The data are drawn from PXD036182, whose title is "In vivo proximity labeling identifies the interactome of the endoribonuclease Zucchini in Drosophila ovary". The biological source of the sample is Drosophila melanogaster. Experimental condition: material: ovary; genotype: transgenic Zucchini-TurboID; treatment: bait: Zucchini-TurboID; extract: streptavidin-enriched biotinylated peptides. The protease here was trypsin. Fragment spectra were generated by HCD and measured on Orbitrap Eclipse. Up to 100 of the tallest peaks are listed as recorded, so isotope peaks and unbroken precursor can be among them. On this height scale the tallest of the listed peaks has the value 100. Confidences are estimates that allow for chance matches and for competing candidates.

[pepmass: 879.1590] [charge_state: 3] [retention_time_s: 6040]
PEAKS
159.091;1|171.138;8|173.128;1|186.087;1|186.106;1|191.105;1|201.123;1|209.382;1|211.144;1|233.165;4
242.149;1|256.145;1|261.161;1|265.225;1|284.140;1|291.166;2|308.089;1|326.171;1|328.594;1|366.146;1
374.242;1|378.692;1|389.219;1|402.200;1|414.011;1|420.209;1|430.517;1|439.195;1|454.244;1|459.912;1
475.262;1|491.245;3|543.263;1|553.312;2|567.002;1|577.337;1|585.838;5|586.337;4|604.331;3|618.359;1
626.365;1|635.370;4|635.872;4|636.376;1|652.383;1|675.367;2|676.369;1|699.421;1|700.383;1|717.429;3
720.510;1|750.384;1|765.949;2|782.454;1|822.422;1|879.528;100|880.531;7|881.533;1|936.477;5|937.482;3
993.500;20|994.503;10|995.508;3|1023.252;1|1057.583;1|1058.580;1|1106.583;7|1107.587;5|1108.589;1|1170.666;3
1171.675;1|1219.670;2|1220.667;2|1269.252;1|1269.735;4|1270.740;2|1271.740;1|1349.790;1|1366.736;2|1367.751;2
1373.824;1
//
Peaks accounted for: 291.166 = y3 | 420.209 = y4 | 491.245 = y5 | 604.331 = y6 | 675.367 = y7 | 936.477 = y10 | 993.500 = y11 | 1106.583 = y12 | 1219.670 = y13 | 1366.736 = y14 | 261.161 = b2 | 389.219 = b3 | 618.359 = b5 | 717.429 = b6 | 1057.583 = b9 | 1170.666 = b10 | 585.838 = b10++ | 1269.735 = b11 | 635.370 = b11++ | 402.200 = y4-H2O | 699.421 = b6-H2O | 626.365 = b11-H2O++ | 233.165 = a2 | 242.149 = int(IQ) | 256.145 = int(PW-CO) | 284.140 = int(PW) | 374.242 = int(FLL) | 454.244 = int(PWGL) | 553.312 = int(PWGLV) | 700.383 = int(PWGLVF) | 159.091 = Imm-W | 586.337 = b10++ 13C | 635.872 = b11++ 13C | 636.376 = b11++ 13C2 | 676.369 = y7 13C | 937.482 = y10 13C | 994.503 = y11 13C | 995.508 = y11 13C2 | 1058.580 = b9 13C | 1107.587 = y12 13C | 1108.589 = y12 13C2 | 1171.675 = b10 13C | 1220.667 = y13 13C | 1270.740 = b11 13C | 1271.740 = b11 13C2 | 1367.751 = y14 13C
Best match: FIQTKVPWGLVFLLGGGFALAEGSK
Reliability: 99%
Modifications: none | Formula: C128H195N29O31 | Theoretical neutral mass: 2634.4574 Da | Mass error: -0.8 ppm | Cleavages seen: 16 of 24 | Protein match: Protein I'm not dead yet (Indy, Q9VVT2) | Measured neutral mass: 2634.455 Da | Order taken from the database: F1-I2, T4-K5, P7-G9, G16-F18, G23-K25